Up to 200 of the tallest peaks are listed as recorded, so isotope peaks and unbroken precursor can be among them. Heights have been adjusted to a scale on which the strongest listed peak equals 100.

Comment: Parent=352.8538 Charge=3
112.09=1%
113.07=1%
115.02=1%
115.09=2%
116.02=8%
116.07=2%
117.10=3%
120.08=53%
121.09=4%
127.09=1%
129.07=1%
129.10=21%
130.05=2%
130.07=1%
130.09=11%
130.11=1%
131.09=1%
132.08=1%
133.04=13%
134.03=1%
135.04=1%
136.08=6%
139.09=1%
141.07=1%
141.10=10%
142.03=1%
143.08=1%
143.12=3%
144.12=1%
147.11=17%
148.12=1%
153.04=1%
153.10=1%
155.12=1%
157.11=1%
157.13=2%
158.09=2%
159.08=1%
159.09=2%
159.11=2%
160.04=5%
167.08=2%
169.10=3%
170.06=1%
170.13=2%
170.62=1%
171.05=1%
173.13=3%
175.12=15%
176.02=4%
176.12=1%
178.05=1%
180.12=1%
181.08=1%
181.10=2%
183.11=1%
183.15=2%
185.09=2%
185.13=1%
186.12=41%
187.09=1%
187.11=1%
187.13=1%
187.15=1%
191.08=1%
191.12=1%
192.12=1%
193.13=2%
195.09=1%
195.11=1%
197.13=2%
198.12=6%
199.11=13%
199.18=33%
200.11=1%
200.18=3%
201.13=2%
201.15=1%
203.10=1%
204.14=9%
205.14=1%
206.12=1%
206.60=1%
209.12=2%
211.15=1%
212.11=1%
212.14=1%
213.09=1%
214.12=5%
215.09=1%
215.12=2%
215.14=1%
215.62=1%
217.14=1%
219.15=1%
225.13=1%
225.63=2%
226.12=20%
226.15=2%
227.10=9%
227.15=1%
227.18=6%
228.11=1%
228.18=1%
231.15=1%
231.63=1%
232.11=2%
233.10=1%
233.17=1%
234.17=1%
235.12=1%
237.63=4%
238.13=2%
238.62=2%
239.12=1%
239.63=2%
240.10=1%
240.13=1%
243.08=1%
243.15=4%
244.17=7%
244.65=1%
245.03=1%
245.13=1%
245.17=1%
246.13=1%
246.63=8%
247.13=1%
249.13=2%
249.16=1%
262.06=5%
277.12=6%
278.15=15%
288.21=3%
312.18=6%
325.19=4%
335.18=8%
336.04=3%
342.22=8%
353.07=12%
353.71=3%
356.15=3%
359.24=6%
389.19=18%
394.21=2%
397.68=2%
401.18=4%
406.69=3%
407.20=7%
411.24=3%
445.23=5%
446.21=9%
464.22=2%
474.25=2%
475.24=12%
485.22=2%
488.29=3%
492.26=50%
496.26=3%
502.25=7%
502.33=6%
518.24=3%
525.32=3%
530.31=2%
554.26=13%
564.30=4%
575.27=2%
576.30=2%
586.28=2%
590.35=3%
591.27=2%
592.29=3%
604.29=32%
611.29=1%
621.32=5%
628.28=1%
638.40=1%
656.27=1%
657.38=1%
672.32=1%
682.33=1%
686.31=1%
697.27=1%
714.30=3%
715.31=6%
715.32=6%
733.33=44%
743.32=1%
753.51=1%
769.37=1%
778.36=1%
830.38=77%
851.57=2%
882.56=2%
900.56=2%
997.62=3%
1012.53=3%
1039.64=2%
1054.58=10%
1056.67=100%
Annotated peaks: imm(R-NH3) 112.09 | imm(Y) 136.08 | y1-H2O 157.11 | y1-NH3 158.09 | y1 175.12 | y1+i 176.12 | a2 199.18 | a2+i 200.18 | b2 227.18 | b2+i 228.18 | y3^2 238.13 | y2 312.18 | PEE internal 356.15 | y6-H2O^2 406.69 | y3 475.24 | b5-H2O 564.30 | y4-H2O 586.28 | y4 604.29 | PEEYH internal 656.27 | y5-H2O 715.32 | y5 733.33 | y6 830.38
Candidates, best first:
#1 LLPEEYHR | firm, 99%
Mods: none; Chemical formula: C48H73N13O14; Calculated mass: 1055.5400 Da; Matched intensity: 26%; Protein match: RRP12-like protein (RRP12, Q5JTH9); Organism: Homo sapiens; Precursor neutral mass: 1055.540 Da; Residues the ladder does not order: none

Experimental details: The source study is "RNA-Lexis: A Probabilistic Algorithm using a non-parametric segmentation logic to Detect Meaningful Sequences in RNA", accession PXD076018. The biological source of the sample is Homo sapiens. The digesting enzyme was trypsin. Instrument = Orbitrap Exploris 480. Fragment m/z values are singly charged equivalents where a charge could be assigned, and as recorded otherwise.